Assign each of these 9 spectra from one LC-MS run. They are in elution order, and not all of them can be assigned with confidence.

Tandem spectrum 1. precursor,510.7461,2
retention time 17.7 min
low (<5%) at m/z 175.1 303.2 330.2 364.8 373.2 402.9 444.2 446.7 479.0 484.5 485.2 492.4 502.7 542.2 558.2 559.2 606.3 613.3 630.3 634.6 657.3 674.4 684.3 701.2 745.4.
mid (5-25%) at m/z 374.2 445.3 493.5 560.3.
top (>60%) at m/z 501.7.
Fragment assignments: 303.2 is y2, 374.2 is y3, 445.3 is y4, 560.3 is y5, 674.4 is y6, 745.4 is y7, 373.2 is y7++, 446.7 is y8++, 558.2 is b5-H2O, 559.2 is b5-NH3, 630.3 is b6-NH3, 701.2 is b7-NH3, 501.7 is parent-H2O++
What it could be:
#1 QFANDAAQR, probability 0.99

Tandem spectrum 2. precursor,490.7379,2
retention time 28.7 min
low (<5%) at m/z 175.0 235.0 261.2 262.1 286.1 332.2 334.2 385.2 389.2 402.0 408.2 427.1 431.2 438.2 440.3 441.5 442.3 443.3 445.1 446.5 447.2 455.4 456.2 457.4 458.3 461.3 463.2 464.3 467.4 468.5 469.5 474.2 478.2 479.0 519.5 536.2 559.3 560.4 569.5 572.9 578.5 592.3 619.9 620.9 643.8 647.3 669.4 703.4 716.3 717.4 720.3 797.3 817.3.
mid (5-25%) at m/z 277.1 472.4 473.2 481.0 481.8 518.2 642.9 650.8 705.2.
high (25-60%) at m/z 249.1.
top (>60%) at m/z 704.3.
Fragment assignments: 175.0 is y1, 389.2 is y3, 518.2 is y4, 647.3 is y5, 704.3 is y6, 277.1 is b2, 463.2 is b4, 249.1 is a2, 481.8 is parent-H2O++, 705.2 is y6 M+1
What it could be:
#1 YIGEEVDR, probability 0.90

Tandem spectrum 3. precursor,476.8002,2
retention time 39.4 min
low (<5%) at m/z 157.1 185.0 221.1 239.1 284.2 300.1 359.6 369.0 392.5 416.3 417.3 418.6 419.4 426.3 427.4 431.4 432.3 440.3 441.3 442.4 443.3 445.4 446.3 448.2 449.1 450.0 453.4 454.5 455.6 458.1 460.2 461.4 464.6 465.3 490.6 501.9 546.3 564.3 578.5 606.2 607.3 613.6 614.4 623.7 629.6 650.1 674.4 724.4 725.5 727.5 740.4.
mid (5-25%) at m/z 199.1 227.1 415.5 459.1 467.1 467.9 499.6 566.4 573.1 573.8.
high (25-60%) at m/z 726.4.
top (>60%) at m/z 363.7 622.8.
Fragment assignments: none
What it could be: not identified

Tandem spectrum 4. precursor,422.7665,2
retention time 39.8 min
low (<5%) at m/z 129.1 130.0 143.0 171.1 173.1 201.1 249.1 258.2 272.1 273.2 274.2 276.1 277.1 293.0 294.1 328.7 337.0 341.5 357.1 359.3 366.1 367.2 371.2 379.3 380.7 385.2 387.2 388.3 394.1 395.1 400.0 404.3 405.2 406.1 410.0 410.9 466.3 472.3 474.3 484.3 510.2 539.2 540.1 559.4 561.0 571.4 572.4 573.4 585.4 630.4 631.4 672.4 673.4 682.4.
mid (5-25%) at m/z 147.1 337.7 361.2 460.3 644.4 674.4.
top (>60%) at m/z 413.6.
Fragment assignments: 361.2 is y3, 460.3 is y4, 573.4 is y5, 674.4 is y6, 337.7 is y6++, 171.1 is b2, 272.1 is b3, 385.2 is b4, 484.3 is b5, 571.4 is b6, 367.2 is b4-H2O, 413.6 is parent-H2O++, 572.4 is b6 M+1
What it could be:
#1 GLTLVSVR, probability 0.90

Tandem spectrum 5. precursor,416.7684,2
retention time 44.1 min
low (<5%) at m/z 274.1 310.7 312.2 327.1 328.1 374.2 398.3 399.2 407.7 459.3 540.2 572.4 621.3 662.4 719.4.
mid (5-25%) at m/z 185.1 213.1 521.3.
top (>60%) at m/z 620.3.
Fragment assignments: 374.2 is y3, 521.3 is y4, 620.3 is y5, 310.7 is y5++, 719.4 is y6, 213.1 is b2, 312.2 is b3, 459.3 is b4, 572.4 is b5, 185.1 is a2, 407.7 is parent-H2O++, 621.3 is y5 M+1
What it could be:
#1 LVVFLNK, probability 0.45
#2 IVVFLNK, probability 0.45
These differ only by I and L, which have the same mass.

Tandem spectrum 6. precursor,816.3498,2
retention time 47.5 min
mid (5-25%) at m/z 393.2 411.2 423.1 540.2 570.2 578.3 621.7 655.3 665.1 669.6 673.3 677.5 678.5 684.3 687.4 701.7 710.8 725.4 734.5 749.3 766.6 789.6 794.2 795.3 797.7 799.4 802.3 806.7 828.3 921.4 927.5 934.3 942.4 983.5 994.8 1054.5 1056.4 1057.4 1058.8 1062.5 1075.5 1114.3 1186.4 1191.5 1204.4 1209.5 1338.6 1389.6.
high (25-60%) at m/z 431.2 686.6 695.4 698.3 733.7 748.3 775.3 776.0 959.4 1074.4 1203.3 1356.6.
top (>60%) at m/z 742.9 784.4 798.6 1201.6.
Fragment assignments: 423.1 is y3, 570.2 is y4, 698.3 is y5, 959.4 is y7, 1074.4 is y8, 1203.3 is y9, 1389.6 is y11, 695.4 is y11++, 673.3 is b6, 934.3 is b8, 1062.5 is b9, 1209.5 is b10, 1356.6 is b11, 795.3 is y6-NH3, 942.4 is y7-NH3, 1056.4 is y8-H2O, 1057.4 is y8-NH3, 1186.4 is y9-NH3, 411.2 is b4-H2O, 540.2 is b5-H2O, 655.3 is b6-H2O, 802.3 is b7-H2O, 1191.5 is b10-H2O, 1338.6 is b11-H2O, 742.9 is b12++ or y12-H2O++, 1075.5 is y8 M+1, 1204.4 is y9 M+1
What it could be:
#1 EISVEDFNKM[Oxidation]M[Oxidation]QE, probability 0.99

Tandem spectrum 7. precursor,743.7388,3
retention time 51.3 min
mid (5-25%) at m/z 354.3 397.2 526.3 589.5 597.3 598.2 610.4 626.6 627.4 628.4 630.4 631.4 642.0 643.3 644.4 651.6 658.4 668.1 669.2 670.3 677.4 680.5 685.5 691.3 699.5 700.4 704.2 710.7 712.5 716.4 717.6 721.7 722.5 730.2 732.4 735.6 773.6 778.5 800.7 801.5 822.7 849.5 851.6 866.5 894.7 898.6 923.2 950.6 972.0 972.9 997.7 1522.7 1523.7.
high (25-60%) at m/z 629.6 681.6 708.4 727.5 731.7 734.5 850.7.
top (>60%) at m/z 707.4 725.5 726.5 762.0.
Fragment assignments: 610.4 is y5, 707.4 is y6, 354.3 is y6++, 778.5 is y7, 849.5 is y8, 822.7 is y17++, 894.7 is y19++, 643.3 is b8, 691.3 is b16++, 726.5 is b17++, 1522.7 is b18, 762.0 is b18++, 923.2 is b21++, 972.0 is b22++, 801.5 is b19-H2O++, 708.4 is y6 M+1, 1523.7 is b18 M+1
What it could be:
#1 GTVALGSGPGVAVQDAAAPPQPLR, probability 0.90

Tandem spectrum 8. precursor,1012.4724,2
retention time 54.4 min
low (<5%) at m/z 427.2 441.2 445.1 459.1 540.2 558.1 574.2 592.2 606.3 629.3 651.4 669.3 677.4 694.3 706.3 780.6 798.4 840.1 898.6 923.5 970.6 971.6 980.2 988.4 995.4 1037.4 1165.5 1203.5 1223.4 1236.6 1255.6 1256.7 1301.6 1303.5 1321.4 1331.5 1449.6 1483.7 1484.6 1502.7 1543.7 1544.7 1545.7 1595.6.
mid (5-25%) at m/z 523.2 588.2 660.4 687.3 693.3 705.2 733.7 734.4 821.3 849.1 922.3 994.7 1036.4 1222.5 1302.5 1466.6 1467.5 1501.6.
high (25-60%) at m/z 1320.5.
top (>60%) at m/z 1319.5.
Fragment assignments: none
What it could be: no peptide assigned

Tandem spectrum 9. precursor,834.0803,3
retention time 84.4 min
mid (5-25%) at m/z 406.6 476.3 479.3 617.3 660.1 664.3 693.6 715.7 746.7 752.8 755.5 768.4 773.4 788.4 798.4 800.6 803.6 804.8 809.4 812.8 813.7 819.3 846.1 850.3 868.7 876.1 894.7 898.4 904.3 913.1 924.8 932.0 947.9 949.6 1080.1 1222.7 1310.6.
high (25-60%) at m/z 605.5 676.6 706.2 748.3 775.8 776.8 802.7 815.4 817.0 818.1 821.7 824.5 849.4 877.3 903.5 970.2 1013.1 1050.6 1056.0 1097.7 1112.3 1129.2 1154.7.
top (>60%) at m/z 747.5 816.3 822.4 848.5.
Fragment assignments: none
What it could be: none found

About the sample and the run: For digestion, trypsin was used. Instrument and fragmentation method: LTQ Orbitrap Velos, CID. Fragment tolerance: 0.5 m/z.